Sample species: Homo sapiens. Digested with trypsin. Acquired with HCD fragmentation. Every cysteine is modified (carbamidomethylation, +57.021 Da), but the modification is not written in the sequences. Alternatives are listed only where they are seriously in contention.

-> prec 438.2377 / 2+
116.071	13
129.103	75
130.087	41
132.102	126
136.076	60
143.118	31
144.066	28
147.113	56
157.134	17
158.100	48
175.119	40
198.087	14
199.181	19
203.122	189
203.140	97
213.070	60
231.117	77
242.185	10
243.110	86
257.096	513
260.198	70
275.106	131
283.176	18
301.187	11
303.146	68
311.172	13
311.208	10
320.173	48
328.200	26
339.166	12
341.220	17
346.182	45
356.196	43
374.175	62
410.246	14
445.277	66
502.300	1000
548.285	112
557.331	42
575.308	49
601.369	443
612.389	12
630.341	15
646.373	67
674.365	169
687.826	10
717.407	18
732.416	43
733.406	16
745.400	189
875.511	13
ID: [Acetyl]-TMVGGQLK
Confidence: 99%
Modified residues: acetylation on the N-terminus; Calculated mass: 874.4582 Da; Error: +3.0 ppm; Cleavages seen: 6 of 7; Protein: Complexin-3 (CPLX3, Q8WVH0); Residues: 7-14; Taxon: Homo sapiens; Order taken from the database: G5-Q6
What each peak is: 502.30 (y5), 257.10 (b2-H2O), 601.37 (y6), 203.12 (internal MV-CO), 275.11 (b2), 243.11 (internal GGQ), 231.12 (internal MV), 129.10 (y1-H2O), 260.20 (y2), 445.28 (y4), 374.18 (b3), 147.11 (y1), 346.18 (a3), 732.42 (y7), 356.20 (internal GGQL), 130.09 (y1-NH3), 144.07 (b1), 116.07 (a1), 301.19 (y6++), 242.19 (y2-H2O)